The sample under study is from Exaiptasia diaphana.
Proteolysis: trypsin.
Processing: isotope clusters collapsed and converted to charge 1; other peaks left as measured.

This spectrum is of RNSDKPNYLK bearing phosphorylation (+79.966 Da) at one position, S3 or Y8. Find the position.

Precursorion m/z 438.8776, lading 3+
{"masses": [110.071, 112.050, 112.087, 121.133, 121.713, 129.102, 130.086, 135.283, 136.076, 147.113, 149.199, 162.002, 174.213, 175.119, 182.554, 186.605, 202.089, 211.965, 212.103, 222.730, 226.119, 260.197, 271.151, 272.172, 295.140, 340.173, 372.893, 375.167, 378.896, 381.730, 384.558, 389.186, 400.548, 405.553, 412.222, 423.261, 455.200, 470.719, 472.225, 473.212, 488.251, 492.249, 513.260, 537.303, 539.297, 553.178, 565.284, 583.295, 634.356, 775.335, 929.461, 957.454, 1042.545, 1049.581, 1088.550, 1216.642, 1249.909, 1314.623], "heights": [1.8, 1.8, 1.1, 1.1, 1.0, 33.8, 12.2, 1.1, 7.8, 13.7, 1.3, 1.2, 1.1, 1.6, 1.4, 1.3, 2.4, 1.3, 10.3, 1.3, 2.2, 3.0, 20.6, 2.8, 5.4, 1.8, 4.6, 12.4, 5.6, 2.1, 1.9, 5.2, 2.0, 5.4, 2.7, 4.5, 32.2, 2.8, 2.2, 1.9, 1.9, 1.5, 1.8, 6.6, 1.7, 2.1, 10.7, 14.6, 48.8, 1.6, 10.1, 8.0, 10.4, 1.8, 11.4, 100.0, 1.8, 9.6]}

S3 is the modified position, so the peptide reads RNS[+79.9663]DKPNYLK. The signal assigned to y3 at 423.261, y4 at 537.303 and y5 at 634.356 is compatible with S3 and not with Y8.

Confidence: high
Peak annotations: 112.087 = immonium R-NH3; 129.102 = y1-H2O; 130.086 = y1-NH3; 136.076 = immonium Y; 147.113 = y1; 260.197 = y2; 271.151 = b2; 340.173 = b3-H3PO4; 375.167 = int PNY; 381.730 = y6++; 423.261 = y3; 455.200 = b4-H3PO4; 488.251 = int PNYL; 537.303 = y4; 553.178 = b4; 583.295 = b5-H3PO4; 634.356 = y5; 957.454 = b8-H3PO4; 1314.623 = precursor